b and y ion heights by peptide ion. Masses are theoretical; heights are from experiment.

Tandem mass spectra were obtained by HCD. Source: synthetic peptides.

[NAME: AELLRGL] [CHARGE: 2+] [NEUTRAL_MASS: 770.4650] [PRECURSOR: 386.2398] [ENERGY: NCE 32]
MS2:
201.087[27%] b2
345.224[15%] y3
458.309[53%] y4
571.393[100%] y5
700.435[17%] y6

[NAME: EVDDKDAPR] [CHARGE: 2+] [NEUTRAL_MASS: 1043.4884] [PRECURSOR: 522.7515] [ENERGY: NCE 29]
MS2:
175.119[24%] y1
272.172[23%] y2
293.669[11%] y5 2+
343.209[68%] y3
351.182[34%] y6 2+
408.696[64%] y7 2+
458.236[100%] y4
586.331[41%] y5
701.358[36%] y6
702.294[11%] b6
816.385[82%] y7

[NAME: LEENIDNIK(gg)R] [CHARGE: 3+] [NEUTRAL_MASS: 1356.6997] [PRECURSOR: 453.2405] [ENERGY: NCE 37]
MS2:
175.119[73%] y1
243.134[70%] b2
372.177[12%] b3
417.257[85%] y2
486.219[20%] b4
530.341[41%] y3
644.384[90%] y4
759.411[100%] y5
872.495[23%] y6
986.538[13%] y7

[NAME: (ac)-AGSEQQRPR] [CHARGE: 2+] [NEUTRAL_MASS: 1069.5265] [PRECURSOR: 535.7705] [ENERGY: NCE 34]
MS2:
171.076[25%] b2
175.119[26%] y1
258.108[31%] b3
272.172[100%] y2
278.669[4%] y4 2+
342.699[57%] y5 2+
387.151[12%] b4
407.220[8%] y6 2+
428.273[7%] y3
450.736[16%] y7 2+
479.247[38%] y8 2+
556.331[7%] y4
643.268[3%] b6
684.390[6%] y5
799.369[39%] b7
813.433[3%] y6
896.422[9%] b8
957.486[4%] y8

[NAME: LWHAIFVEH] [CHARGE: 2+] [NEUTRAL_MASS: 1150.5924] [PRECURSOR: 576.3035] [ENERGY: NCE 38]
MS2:
156.077[100%] y1
285.119[24%] y2
300.171[3%] b2
384.188[13%] y3
426.722[27%] y7 2+
437.230[28%] b3
508.267[14%] b4
531.256[12%] y4
621.351[6%] b5
644.340[11%] y5
715.377[14%] y6
768.419[3%] b6
852.436[7%] y7

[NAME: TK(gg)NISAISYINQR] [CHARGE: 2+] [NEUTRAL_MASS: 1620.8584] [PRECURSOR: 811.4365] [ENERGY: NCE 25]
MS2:
175.119[5%] y1
303.178[4%] y2
344.193[32%] b2
417.220[16%] y3
458.236[20%] b3
530.305[13%] y4
571.320[30%] b4
658.352[10%] b5
693.368[14%] y5
729.389[13%] b6
760.913[6%] y12 2+
780.400[58%] y6
842.473[23%] b7
893.484[31%] y7
929.505[6%] b8
964.521[35%] y8
1051.553[100%] y9
1092.568[6%] b9
1164.637[25%] y10
1205.652[8%] b10
1278.680[72%] y11
1319.695[2%] b11